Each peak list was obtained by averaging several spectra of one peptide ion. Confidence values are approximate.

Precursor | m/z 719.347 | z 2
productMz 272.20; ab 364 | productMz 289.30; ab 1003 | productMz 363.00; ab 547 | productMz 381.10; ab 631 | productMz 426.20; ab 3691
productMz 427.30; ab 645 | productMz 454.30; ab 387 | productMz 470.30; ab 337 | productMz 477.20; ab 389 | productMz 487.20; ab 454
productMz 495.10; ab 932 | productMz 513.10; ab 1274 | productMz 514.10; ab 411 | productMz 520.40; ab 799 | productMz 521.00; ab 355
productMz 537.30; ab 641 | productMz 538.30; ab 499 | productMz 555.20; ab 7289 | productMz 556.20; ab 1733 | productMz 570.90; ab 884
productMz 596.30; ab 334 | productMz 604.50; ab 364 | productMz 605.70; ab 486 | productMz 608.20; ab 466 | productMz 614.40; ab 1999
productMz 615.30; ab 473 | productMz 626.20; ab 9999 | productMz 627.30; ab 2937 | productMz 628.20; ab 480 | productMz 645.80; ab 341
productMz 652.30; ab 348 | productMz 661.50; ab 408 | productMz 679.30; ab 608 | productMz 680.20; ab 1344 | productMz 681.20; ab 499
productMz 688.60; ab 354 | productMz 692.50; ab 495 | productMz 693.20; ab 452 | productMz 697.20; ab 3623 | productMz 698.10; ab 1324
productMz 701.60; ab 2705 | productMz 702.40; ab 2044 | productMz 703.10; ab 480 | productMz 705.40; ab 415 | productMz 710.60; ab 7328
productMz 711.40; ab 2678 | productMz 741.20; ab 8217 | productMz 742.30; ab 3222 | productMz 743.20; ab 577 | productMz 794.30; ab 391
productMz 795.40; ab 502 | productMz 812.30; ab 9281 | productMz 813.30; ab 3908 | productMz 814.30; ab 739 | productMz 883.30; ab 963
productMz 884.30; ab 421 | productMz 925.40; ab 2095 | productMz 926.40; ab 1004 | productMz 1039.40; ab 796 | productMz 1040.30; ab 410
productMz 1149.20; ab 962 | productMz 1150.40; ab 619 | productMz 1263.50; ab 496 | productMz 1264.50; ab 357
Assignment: Q[-17.0265]VSTNLAWEHNR - very high
Monoisotopic mass: 1436.6797 Da
Explained intensity: 78%
Bonds covered: 9 of 11
Fragment annotation: 426.20 (y3) | 555.20 (y4) | 741.20 (y5) | 812.30 (y6) | 925.40 (y7) | 1039.40 (y8) | 570.90 (y9^2+) | 614.40 (y10^2+) | 513.10 (b5) | 626.20 (b6) | 697.20 (b7) | 883.30 (b8) | 1263.50 (b11) | 794.30 (y6-H2O) | 381.10 (b4-H2O) | 495.10 (b5-H2O) | 608.20 (b6-H2O) | 679.30 (b7-H2O) | 680.20 (b7-NH3) | 710.60 (prec-H2O^2+) | 427.30 (y3 isotope) | 514.10 (b5 isotope) | 556.20 (y4 isotope) | 627.30 (b6 isotope) | 681.20 (b7-NH3 isotope) | 698.10 (b7 isotope) | 742.30 (y5 isotope) | 813.30 (y6 isotope) | 884.30 (b8 isotope) | 926.40 (y7 isotope) | 1040.30 (y8 isotope) | 1264.50 (b11 isotope)

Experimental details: Taxonomy: Escherichia coli. Frag. method: CID. Low-resolution MS/MS; allow 0.5 m/z on fragment masses.